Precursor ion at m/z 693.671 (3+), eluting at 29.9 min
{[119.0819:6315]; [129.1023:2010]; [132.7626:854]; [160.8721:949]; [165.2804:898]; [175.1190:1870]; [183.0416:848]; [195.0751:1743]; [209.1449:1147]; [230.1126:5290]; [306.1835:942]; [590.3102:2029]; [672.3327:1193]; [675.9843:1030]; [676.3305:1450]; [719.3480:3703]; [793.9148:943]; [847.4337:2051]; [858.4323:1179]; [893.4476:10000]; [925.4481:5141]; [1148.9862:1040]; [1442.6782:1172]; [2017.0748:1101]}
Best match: TQAEEREM(ox)IQKEC(cam)AAIR (90%)
PTMs: oxidation on M8 and carbamidomethylation on C13 | Intensity explained: 57% | Order taken from the database: T1-Q2, A3-Q10, C13-I16
Peaks accounted for: y1 (175.1190); b2 (230.1126); y5 (590.3102); prec-CH4SO^3 (672.3327); y6 (719.3480); y7 (847.4337); y15-CH4SO^2 (893.4476); y15^2 (925.4481)

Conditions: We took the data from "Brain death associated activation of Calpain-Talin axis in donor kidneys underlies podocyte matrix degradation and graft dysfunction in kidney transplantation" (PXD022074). Derived from Homo sapiens. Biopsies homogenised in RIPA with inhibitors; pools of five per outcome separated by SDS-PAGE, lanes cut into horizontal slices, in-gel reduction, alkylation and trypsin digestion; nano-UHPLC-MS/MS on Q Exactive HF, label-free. Sample conditions: run type: fraction series; material: kidney cortex biopsy, pooled; fraction: gel slice 08. The proteins underwent trypsin digestion. The peptides were measured on Q Exactive HF.